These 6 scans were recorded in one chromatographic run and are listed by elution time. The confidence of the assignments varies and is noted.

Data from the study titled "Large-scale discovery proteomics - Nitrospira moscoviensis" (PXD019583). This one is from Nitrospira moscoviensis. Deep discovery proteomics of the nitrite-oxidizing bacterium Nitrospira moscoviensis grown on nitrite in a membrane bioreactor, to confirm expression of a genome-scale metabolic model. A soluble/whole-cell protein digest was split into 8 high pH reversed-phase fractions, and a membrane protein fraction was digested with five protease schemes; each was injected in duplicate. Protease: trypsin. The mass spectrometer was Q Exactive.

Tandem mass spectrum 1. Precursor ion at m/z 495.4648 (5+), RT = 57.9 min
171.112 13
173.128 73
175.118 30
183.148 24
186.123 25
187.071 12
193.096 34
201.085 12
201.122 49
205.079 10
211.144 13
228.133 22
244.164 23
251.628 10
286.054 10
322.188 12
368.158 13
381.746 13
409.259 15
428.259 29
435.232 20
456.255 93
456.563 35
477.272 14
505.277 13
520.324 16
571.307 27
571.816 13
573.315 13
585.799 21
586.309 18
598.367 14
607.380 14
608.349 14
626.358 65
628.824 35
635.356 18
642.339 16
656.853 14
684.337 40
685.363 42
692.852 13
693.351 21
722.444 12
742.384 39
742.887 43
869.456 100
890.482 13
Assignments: 175.12 = y1, 322.19 = y2, 520.32 = y4, 635.36 = y5, 869.46 = y7, 435.23 = y7 2+, 571.31 = y10 2+, 628.82 = y11 2+, 692.85 = y12 2+, 742.38 = y13 2+, 456.26 = b4, 626.36 = b6, 890.48 = b8, 684.34 = y12-NH3 2+, 608.35 = b6-H2O, 428.26 = a4, 598.37 = a6, 171.11 = internal LG, 173.13 = internal TV-CO, 186.12 = internal GK, 187.07 = internal GE, 201.12 = internal TV, 228.13 = internal VQ, 693.35 = y12 2+ 13C, 742.89 = y13 2+ 13C
Rank 1: RLGELGYTVVQDSGKPHDVVFR at M+1
Est. probability: 0.99
Bonds covered: 12 of 21; Order taken from the database: R1-E4, L5-G6, Y7-T8, S13-K15, P16-H17

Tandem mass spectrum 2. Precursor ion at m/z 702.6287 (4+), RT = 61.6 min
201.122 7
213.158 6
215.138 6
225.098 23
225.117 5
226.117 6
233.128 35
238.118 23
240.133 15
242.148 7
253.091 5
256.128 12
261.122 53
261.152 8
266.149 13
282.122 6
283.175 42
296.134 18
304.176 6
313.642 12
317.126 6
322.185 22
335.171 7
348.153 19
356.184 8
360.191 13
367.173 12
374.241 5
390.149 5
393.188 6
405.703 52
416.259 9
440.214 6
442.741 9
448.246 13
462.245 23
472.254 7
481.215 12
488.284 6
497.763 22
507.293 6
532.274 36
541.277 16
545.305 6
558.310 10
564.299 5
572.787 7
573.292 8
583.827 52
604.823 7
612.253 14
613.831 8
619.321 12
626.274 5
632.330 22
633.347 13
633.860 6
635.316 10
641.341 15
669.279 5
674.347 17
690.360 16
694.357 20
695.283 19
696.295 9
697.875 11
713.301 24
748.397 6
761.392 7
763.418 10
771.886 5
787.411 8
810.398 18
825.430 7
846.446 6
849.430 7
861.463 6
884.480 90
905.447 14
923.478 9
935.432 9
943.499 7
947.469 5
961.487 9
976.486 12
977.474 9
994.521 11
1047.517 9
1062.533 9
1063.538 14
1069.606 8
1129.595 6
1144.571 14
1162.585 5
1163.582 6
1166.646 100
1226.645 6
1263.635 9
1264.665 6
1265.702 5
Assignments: 416.26 = y3, 545.31 = y4, 674.35 = y5, 884.48 = y7, 442.74 = y7 2+, 1069.61 = y9, 1166.65 = y10, 583.83 = y10 2+, 1265.70 = y11, 763.42 = y13 2+, 322.19 = b3, 558.31 = b5, 810.40 = b7, 405.70 = b7 2+, 923.48 = b8, 462.25 = b8 2+, 994.52 = b9, 497.76 = b9 2+, 541.28 = b10 2+, 641.34 = b12 2+, 304.18 = b3-H2O, 1063.54 = b10-H2O, 532.27 = b10-H2O 2+, 1263.64 = b12-H2O, 632.33 = b12-H2O 2+, 697.88 = precursor-H2O 4+, 201.12 = internal SL, 225.10 = internal HD-CO, 233.13 = internal PY-CO, 242.15 = internal LQ, 253.09 = internal HD, 261.12 = internal PY, 283.18 = internal PGK, 348.15 = internal SPY, 360.19 = internal PYV, 390.15 = internal HHD
Rank 1: ALHVHHDIASLSPYVPGKPIEELQR at M+1
Est. probability: 0.99
Bonds covered: 14 of 24; Order taken from the database: A1-H3, V4-H5, H6-D7, L11-S12, P13-Y14, G17-K18, P19-I20, L23-R25

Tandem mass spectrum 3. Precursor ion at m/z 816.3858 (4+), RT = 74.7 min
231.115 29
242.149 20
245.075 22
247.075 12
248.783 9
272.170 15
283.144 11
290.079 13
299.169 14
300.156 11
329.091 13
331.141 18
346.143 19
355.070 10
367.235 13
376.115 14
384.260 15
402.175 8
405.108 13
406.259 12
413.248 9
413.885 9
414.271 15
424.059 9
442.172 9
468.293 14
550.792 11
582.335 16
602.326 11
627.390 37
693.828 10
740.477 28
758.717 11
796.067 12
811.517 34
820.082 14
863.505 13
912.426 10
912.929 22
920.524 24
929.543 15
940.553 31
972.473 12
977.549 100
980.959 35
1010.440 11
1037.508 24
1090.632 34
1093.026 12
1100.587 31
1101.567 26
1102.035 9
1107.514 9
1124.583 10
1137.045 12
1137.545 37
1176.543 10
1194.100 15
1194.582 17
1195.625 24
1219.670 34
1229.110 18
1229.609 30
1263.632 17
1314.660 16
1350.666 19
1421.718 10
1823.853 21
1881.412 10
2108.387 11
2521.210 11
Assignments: 414.27 = y4, 627.39 = y6, 740.48 = y7, 811.52 = y8, 406.26 = y8 2+, 940.55 = y9, 1100.59 = y10, 550.79 = y10 2+, 1263.63 = y11, 1350.67 = y12, 1421.72 = y13, 1823.85 = y17, 912.43 = y17 2+, 980.96 = y18 2+, 1037.51 = y19 2+, 1137.05 = y21 2+, 796.07 = y22 3+, 1229.11 = y23 2+, 231.12 = b2, 346.14 = b3, 1093.03 = y20-NH3 2+, 242.15 = internal GLA, 331.14 = internal C[Carbamidomethyl]GL, 376.12 = internal MDE, 405.11 = internal DEC[Carbamidomethyl], 912.93 = y17 2+ 13C, 1137.55 = y21 2+ 13C, 1229.61 = y23 2+ 13C
Rank 1: VMDEC[Carbamidomethyl]GLALAQLHGDETASYC[Carbamidomethyl]EALGRPAVK at M+1
Est. probability: 0.60
Next best: VMDEC[Carbamidomethyl]GLALAQ[Deamidated]LHGDETASYC[Carbamidomethyl]EALGRPAVK (0.30)

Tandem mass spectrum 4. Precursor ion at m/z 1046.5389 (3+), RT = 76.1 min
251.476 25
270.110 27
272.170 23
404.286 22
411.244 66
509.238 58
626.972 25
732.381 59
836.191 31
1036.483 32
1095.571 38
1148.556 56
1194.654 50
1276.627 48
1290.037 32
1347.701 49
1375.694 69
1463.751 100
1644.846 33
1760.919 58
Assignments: 411.24 = y3, 1095.57 = y10, 1194.65 = y11, 1463.75 = y14, 732.38 = y14 2+, 1760.92 = y17, 1148.56 = b10, 1276.63 = b11, 1375.69 = b12, 509.24 = y4-NH3, 1347.70 = a12
Rank 1: QYRVENGSTIQVPSLPGDVGGTIQLDHVR at M+2
Est. probability: 0.90
Bonds covered: 7 of 28; Order taken from the database: Q1-I10, P13-L15, P16-D18, G20-D26, H27-R29

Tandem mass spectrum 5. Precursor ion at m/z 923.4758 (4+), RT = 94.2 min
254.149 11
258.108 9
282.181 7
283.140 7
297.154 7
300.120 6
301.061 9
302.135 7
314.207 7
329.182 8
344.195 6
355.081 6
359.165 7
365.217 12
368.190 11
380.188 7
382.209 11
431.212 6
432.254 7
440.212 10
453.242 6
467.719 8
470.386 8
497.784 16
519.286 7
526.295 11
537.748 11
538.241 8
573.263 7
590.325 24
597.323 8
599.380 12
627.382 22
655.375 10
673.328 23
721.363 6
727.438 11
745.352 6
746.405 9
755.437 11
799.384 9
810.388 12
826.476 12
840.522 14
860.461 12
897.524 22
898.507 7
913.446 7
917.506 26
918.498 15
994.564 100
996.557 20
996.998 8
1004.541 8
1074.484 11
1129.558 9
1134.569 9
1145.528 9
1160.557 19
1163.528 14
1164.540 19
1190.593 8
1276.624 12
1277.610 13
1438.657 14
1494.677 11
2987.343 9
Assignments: 627.38 = y5, 755.44 = y6, 826.48 = y7, 897.52 = y8, 994.56 = y9, 497.78 = y9 2+, 314.21 = b3, 597.32 = b6-H2O, 258.11 = internal EAG, 297.15 = internal AQP, 302.14 = internal TEA, 368.19 = internal PAAQ
Rank 1: SLLTEAGITTLTWDHPVSEPTQESTPAAQPLIER at M+2
Est. probability: 0.60
Next best: something unlisted (0.40)

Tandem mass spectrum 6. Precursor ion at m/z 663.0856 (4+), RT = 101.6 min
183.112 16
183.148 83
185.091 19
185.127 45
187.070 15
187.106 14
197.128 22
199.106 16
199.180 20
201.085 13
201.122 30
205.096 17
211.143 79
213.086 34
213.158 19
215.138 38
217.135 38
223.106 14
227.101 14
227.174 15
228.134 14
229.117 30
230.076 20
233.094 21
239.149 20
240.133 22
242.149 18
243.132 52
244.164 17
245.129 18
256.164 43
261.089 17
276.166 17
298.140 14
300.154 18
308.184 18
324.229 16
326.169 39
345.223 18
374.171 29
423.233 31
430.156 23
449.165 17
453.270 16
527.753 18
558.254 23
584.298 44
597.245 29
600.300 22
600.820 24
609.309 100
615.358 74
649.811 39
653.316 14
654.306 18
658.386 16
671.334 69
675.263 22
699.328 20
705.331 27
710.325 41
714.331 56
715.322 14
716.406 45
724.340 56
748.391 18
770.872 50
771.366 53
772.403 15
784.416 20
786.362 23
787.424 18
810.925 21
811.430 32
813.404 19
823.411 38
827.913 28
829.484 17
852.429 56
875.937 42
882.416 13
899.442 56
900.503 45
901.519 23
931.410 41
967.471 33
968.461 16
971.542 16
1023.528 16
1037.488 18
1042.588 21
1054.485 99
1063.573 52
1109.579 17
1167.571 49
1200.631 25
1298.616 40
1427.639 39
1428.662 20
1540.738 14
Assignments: 276.17 = y2, 423.23 = y3, 609.31 = y4, 724.34 = y5, 852.43 = y6, 967.47 = y7, 1054.49 = y8, 527.75 = y8 2+, 1167.57 = y9, 584.30 = y9 2+, 1298.62 = y10, 649.81 = y10 2+, 1427.64 = y11, 714.33 = y11 2+, 1540.74 = y12, 770.87 = y12 2+, 875.94 = y14 2+, 600.30 = b5, 671.33 = b6, 784.42 = b7, 899.44 = b8, 1109.58 = b10, 705.33 = y11-H2O 2+, 653.32 = b6-H2O, 654.31 = b6-NH3, 882.42 = b8-NH3, 300.15 = internal AID, 324.23 = internal PLI, 326.17 = internal IDP, 374.17 = internal IEM, 430.16 = internal N[Deamidated]NEA, 453.27 = internal PLIE, 771.37 = y12 2+ 13C
Rank 1: IKN[Deamidated]NEAIDPLIEMLSDKDWFTR
Est. probability: 0.50
Next best: IKNN[Deamidated]EAIDPLIEMLSDKDWFTR (0.45)